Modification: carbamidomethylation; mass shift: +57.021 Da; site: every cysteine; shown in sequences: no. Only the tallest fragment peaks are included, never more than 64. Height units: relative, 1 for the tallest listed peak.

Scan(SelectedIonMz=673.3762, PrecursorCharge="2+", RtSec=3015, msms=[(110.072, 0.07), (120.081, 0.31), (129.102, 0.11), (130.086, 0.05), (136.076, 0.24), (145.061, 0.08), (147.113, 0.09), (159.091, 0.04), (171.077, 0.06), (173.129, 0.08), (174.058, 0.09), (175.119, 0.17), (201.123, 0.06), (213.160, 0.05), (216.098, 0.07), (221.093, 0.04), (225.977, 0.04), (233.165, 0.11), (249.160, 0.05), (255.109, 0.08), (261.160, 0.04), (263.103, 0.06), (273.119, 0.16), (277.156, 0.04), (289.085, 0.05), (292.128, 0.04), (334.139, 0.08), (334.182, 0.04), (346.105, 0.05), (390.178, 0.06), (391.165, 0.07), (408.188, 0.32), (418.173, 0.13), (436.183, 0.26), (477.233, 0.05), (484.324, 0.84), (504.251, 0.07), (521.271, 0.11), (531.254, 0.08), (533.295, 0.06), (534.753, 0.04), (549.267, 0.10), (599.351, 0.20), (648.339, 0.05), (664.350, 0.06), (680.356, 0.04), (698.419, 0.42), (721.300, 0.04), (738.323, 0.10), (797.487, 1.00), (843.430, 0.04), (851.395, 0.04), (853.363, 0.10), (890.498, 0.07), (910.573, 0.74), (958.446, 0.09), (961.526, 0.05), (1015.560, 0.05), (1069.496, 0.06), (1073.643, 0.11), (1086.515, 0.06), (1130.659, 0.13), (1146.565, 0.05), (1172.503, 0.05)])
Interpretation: SGAGYIVVDPVLR, almost certain
Modifications: none
Precursor error: -1.7 ppm
Bonds covered: 9 of 12
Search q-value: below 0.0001
Neutral mass: 1344.738 Da
Residues the ladder does not order: S1-G2, P10-L12
Ion assignments:
imm(Y) 136.076
b2 145.061
y1 175.119
internal-IV 213.160
b3 216.098
internal-GY 221.093
internal-YI-CO 249.160
b4-H2O 255.109
b4 273.119
internal-YI 277.156
internal-AGY 292.128
a5 408.188
b5-H2O 418.173
b5 436.183
y4 484.324
a6 521.271
b6-H2O 531.254
b6 549.267
y5 599.351
b7 648.339
y6 698.419
y7 797.487
y8 910.573
y9 1073.643
y10 1130.659
Likely interfering peptide: FLQDYFDGTLK/2 at m/z 673.83, with y1 147.113, b2 261.160, y5 533.295, y6 680.356, y7 843.430, y8 958.446, y9 1086.515

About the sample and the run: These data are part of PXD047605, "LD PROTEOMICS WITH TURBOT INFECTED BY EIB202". Sample: Scophthalmus maximus. The sample: material: liver lipid droplets; time: 48 hours post-injection; treatment: PBS injection (control). The protease used was trypsin. Fragmentation by HCD; spectra measured on Q Exactive HF.